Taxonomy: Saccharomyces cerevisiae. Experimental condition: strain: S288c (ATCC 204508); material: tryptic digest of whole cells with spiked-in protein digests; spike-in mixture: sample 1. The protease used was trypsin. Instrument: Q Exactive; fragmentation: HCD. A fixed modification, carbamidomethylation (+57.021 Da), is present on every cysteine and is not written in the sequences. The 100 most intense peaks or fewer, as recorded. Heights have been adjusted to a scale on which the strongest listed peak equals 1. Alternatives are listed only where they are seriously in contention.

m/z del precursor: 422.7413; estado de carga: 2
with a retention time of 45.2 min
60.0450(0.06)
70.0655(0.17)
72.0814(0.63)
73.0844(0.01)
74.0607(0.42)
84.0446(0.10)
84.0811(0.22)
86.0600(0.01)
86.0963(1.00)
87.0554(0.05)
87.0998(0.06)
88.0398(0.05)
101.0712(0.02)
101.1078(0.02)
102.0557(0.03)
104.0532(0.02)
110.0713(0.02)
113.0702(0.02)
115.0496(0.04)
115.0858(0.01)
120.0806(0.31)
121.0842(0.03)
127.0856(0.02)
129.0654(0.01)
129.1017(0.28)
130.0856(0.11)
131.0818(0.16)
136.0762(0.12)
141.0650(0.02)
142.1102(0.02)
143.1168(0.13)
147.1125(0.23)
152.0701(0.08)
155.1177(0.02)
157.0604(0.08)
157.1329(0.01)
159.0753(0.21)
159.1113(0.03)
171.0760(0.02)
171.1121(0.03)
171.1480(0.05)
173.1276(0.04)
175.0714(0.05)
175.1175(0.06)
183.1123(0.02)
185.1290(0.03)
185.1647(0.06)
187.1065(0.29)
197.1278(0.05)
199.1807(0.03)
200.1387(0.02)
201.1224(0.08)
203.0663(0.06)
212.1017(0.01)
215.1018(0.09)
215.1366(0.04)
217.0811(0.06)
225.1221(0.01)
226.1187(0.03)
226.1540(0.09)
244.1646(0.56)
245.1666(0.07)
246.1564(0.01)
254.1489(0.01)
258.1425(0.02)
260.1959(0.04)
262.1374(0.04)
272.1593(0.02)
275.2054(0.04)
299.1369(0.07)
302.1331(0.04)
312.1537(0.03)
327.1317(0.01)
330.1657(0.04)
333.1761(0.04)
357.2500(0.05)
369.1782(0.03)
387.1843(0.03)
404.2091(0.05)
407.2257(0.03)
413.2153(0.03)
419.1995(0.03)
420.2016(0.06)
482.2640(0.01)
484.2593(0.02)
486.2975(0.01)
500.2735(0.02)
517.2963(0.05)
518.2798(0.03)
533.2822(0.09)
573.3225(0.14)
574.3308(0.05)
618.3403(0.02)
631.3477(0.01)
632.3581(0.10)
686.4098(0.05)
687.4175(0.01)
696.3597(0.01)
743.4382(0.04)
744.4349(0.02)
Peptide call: TGLSEIPK
Estimated confidence: 0.99
Mods: none
Calculated monoisotopic mass: 843.4702 Da
Protein's organism: Saccharomyces cerevisiae
Stretches of unproven order: none
Assignments: 60.0450 imm. S; 70.0655 imm. P; 74.0607 a1+; 84.0446 imm. E-H2O; 84.0811 imm. K-NH3; 86.0963 imm. L/I; 87.0998 imm. L/I M+1; 101.1078 imm. K; 102.0557 imm. E; 129.1017 y1-H2O+; 130.0856 y1-NH3+; 131.0818 a2+; 141.0650 b2-H2O+; 143.1168 internal-GL-CO; 147.1125 y1+; 159.0753 b2+; 171.1121 internal-GL; 173.1276 internal-LS-CO; 183.1123 internal-LS-H2O; 201.1224 internal-LS; 217.0811 internal-SE; 226.1540 y2-H2O+; 244.1646 y2+; 245.1666 y2+ M+1; 254.1489 b3-H2O+; 258.1425 internal-GLS; 272.1593 b3+; 312.1537 internal-LSE-H2O; 330.1657 internal-LSE; 357.2500 y3+; 387.1843 internal-GLSE; 486.2975 y4+; 573.3225 y5+; 574.3308 y5+ M+1; 686.4098 y6+; 687.4175 y6+ M+1; 743.4382 y7+; 744.4349 y7+ M+1